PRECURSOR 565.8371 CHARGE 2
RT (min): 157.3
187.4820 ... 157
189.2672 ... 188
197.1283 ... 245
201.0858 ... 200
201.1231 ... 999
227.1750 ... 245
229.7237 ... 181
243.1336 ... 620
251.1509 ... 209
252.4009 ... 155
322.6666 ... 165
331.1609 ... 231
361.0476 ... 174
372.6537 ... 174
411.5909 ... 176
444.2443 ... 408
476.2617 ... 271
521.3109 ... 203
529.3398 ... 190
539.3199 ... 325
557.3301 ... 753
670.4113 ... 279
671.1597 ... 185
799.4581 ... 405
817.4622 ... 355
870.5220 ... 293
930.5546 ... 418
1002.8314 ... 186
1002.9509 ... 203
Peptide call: SILSDKILEL (90%)
Elemental formula: C51H91N11O17 | Mass error: +0.2 ppm | Intensity explained: 55% | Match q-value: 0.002 | Taxon: Chlorobaculum tepidum | Measured neutral mass: 1129.660 Da
Identified fragments:
y(7) 817.4622
y(8) 930.5546
b(2) 201.1231
b(8) 870.5220
y(2)-18 243.1336
y(7)-18 799.4581
prec-17^2 557.3301
internal-IL 227.1750
internal-SDK 331.1609
internal-LSDK 444.2443

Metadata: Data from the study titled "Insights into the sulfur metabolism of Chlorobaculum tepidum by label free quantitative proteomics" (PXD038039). The biological source of the sample is Chlorobaculum tepidum TLS. The sample: material: whole cell lysate; time: 40 hours post incubation. Enzymatic digestion was performed using trypsin. Note that fragmentation was by HCD.